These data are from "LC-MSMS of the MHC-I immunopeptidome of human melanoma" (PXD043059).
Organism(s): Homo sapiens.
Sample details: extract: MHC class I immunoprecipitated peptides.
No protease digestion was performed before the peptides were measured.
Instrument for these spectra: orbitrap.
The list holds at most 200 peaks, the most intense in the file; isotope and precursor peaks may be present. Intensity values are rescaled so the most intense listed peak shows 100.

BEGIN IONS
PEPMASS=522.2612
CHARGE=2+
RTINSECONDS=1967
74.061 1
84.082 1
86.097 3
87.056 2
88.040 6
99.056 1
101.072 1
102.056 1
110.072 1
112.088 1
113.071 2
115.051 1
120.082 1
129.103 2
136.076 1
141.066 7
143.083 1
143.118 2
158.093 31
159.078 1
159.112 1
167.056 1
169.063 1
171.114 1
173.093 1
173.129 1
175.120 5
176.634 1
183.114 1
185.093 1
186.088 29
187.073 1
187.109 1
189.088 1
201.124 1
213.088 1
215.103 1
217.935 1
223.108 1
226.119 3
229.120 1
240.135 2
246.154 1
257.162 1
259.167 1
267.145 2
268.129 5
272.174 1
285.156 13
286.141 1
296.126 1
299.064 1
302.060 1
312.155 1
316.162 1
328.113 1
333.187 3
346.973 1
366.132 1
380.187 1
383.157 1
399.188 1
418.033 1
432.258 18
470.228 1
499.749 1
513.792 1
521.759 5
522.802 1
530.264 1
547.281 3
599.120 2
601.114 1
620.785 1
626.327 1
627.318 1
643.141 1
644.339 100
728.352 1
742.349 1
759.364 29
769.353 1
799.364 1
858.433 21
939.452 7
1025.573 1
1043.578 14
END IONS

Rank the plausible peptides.
NAVDPDVSAR, very high, 99%

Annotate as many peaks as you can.
mz,ion
175.120,y1
246.154,y2
333.187,y3
432.258,y4
547.281,y5
644.339,y6
759.364,y7
380.187,y7^2
858.433,y8
186.088,b2
285.156,b3
316.162,y3-NH3
626.327,y6-H2O
169.063,b2-NH3
267.145,b3-H2O
268.129,b3-NH3
383.157,b4-NH3
87.056,a1
158.093,a2
257.162,a3
141.066,internal SA-H2O
143.118,internal AV-CO
159.078,internal SA
159.112,internal VS-CO
171.114,internal AV
185.093,internal DP-CO
187.109,internal VS
213.088,internal DP
215.103,internal VD
286.141,internal AVD
312.155,internal VDP
328.113,internal DPD
399.188,internal PDVS
470.228,internal PDVSA
88.040,imm D
112.088,imm R-NH3

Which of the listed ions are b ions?
b2 and b3.

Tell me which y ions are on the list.
y1, y2, y3, y4, y5, y6, y7 and y8.

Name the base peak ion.
Ion y6 is the peak at m/z 644.339: the last 6 residues (PDVSAR), charge 1+.